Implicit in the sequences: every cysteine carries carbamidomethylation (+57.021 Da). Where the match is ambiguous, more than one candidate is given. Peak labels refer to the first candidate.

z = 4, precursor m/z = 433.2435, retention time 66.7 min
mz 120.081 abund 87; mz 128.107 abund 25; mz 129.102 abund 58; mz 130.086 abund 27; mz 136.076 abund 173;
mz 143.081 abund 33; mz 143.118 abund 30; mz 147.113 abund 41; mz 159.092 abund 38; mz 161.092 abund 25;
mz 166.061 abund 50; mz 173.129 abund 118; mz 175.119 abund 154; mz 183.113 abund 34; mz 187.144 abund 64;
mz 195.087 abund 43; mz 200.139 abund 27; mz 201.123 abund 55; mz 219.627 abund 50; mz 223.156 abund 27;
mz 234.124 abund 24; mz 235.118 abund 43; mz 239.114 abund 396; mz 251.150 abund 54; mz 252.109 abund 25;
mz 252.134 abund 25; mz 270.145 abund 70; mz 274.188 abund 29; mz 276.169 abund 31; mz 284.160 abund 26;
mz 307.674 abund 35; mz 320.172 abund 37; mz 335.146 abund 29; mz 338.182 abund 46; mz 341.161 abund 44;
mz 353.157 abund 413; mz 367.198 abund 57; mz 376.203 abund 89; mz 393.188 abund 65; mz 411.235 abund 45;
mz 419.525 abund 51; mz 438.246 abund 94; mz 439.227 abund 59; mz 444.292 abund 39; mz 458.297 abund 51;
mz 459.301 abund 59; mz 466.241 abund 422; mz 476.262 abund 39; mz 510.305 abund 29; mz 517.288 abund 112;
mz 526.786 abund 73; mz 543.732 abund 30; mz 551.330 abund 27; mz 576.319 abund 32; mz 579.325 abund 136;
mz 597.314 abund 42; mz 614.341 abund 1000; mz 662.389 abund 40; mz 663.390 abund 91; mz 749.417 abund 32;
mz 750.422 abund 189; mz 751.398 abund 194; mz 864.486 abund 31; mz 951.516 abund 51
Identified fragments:
y1	175.119
y2	274.188
y4	517.288
y5	614.341
y5(2+)	307.674
y6	751.398
y6(2+)	376.203
y7	864.486
y8	951.516
y8(2+)	476.262
y9(2+)	526.786
y10(2+)	576.319
b2	239.114
b3	353.157
b4	466.241
b5	579.325
y5-17	597.314
b3-18	335.146
a4	438.246
a5	551.330
int VT-28	173.129
int VT-18	183.113
int VT	201.123
int IH-28	223.156
int HP	235.118
int IH	251.150
int HN	252.109
int SIH-18	320.172
int SIH	338.182
int PGW	341.161
int TSIH	439.227
imm(W)	159.092
Candidates, best first:
1) THNILVTSIHPGWVR 0.99
Theoretical neutral mass: 1728.9424 Da
Precursor error: +1.5 ppm
Explained intensity: 70%
Bonds covered: 12 of 14
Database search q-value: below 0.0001
Taxon: Dicentrarchus labrax
Measured neutral mass: 1728.945 Da
Stretches of unproven order: T1-H2, G12-W13

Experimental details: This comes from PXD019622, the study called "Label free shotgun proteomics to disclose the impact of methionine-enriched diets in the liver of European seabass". In terms of species, the sample is from Dicentrarchus labrax. Recorded for this sample: material: liver; time: 85 days of feeding. Enzyme used for proteolysis: trypsin. The mass spectrometer used for acquisition was Q Exactive.